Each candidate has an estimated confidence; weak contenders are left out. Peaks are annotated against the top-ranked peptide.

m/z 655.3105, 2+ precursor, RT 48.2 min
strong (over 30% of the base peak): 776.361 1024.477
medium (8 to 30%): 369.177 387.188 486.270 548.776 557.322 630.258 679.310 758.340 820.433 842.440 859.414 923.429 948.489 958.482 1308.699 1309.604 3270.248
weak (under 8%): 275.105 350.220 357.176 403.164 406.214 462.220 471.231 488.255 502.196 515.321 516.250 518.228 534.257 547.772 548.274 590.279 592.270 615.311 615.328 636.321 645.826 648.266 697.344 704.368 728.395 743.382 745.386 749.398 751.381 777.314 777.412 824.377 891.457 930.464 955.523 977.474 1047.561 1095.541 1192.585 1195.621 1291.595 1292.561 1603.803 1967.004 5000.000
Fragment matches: b4-H2O at 369.177 | b4 at 387.188 | y3 at 406.214 | y8++ at 462.220 | internal-PSGEM at 502.196 | b5-H2O at 516.250 | y4-NH3 at 518.228 | b5 at 534.257 | y5 at 592.270 | internal-PSGEMQ at 630.258 | y6 at 679.310 | y7 at 776.361 | y8 at 923.429 | y9 at 1024.477 | p at 1309.604
Top hit: DGITFPSGEMQK
ID confidence: 99%
Other candidates: nothing close
Formula: C56H88N14O20S; Monoisotopic mass: 1308.6020 Da; Precursor mass error: +3.4 ppm; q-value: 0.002; Measured neutral mass: 1308.606 Da; Stretches of unproven order: D1-I3, G8-E9, M10-K12

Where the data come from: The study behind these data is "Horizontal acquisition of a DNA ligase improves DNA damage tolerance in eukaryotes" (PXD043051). The sample was obtained from Adineta vaga. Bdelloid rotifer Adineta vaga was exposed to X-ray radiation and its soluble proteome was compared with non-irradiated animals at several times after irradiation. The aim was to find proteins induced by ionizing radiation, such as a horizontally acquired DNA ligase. The digesting enzyme was trypsin. The instrument used was timsTOF Pro.